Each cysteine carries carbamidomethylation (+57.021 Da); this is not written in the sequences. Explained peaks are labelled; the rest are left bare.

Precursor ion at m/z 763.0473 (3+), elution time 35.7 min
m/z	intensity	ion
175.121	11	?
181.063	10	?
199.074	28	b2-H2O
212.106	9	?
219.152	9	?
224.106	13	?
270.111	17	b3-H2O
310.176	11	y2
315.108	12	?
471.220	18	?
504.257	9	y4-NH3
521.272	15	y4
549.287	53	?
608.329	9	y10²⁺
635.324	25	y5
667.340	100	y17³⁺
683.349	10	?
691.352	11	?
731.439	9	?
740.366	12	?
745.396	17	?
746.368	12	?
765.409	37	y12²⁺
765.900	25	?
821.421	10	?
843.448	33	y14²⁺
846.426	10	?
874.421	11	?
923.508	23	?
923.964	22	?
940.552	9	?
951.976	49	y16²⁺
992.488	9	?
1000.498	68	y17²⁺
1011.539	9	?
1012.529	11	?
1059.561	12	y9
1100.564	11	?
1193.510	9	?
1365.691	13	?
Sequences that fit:
* ESAPGCGVWQRPVIDNPNYK 90%
Modified residues: only the fixed ones
Elemental formula: C100H151N29O31S
Theoretical neutral mass: 2286.0852 Da
Precursor mass error: +15.3 ppm
Bond coverage: 9 of 19
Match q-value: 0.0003
Measured neutral mass: 2286.120 Da
Cleavage: one end was not made by the enzyme

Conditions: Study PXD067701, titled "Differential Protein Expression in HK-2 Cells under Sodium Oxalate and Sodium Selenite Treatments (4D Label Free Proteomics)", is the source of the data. Organism of origin: Homo sapiens. Cleavage enzyme: trypsin. MS/MS on Q Exactive, fragmentation by HCD.